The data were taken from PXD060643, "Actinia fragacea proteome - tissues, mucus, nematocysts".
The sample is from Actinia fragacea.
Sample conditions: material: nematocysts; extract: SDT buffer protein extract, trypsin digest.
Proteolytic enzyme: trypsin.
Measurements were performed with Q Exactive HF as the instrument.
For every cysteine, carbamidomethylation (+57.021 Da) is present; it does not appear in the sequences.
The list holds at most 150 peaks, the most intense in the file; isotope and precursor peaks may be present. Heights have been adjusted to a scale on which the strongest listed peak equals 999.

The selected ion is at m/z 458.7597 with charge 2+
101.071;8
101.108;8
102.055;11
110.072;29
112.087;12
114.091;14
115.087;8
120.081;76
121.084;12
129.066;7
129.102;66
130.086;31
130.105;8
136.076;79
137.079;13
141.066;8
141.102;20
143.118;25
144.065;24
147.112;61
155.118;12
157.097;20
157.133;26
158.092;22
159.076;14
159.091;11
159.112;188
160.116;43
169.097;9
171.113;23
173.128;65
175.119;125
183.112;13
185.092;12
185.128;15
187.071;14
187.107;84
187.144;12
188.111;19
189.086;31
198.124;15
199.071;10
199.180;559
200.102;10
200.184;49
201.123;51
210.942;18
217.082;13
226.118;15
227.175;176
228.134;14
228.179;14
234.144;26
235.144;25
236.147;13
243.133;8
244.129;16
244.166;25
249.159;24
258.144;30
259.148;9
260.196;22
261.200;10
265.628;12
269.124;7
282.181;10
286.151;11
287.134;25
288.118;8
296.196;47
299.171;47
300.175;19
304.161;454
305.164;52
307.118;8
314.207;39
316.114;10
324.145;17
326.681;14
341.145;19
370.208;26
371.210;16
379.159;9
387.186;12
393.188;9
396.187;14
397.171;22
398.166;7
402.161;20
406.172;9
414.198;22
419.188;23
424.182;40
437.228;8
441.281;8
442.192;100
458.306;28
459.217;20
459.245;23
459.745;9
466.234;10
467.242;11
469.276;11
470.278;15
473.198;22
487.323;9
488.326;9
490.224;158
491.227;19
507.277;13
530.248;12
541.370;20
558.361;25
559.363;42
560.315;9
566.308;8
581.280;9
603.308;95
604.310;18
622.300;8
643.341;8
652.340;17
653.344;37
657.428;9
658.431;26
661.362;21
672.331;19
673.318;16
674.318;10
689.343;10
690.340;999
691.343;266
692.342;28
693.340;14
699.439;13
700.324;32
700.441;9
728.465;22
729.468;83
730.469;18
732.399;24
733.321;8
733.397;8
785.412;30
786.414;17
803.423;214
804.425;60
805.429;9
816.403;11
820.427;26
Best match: ILSIADER (confident)
Calculated monoisotopic mass: 915.5025 Da; Error: +2.5 ppm; Intensity explained: 62%; Bond coverage: 7 of 7; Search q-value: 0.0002; From protein: Pyruvate kinase (LOC116300021, A0A6P8I9C5); Protein positions: 525-532; Precursor neutral mass: 915.505 Da; Residues whose order the peaks leave open: none
Assignments: 175.119 -> y1, 304.161 -> y2, 419.188 -> y3, 490.224 -> y4, 603.308 -> y5, 690.340 -> y6, 803.423 -> y7, 227.175 -> b2, 314.207 -> b3, 158.092 -> y1-NH3, 286.151 -> y2-H2O, 287.134 -> y2-NH3, 402.161 -> y3-NH3, 473.198 -> y4-NH3, 672.331 -> y6-H2O, 673.318 -> y6-NH3, 785.412 -> y7-H2O, 296.196 -> b3-H2O, 199.180 -> a2, 157.133 -> int IA-CO, 159.076 -> int AD-CO, 173.128 -> int LS-CO, 183.112 -> int LS-H2O, 185.128 -> int IA, 187.071 -> int AD, 201.123 -> int LS, 316.114 -> int ADE, 387.186 -> int SIAD, 102.055 -> Imm-E, 112.087 -> Imm-R-NH3, 200.184 -> a2 M+1, 228.179 -> b2 M+1, 305.164 -> y2 M+1, 491.227 -> y4 M+1, 604.310 -> y5 M+1, 674.318 -> y6-NH3 M+1, 691.343 -> y6 M+1, 692.342 -> y6 M+2, 693.340 -> y6 M+3, 786.414 -> y7-H2O M+1, 804.425 -> y7 M+1, 805.429 -> y7 M+2
Looks chimeric with: SVAVAGAVIK (2+, m/z 457.79): 147.112 -> y1, 187.107 -> b2, 258.144 -> b3, 260.196 -> y2, 487.323 -> y5, 558.361 -> y6, 657.428 -> y7, 728.465 -> y8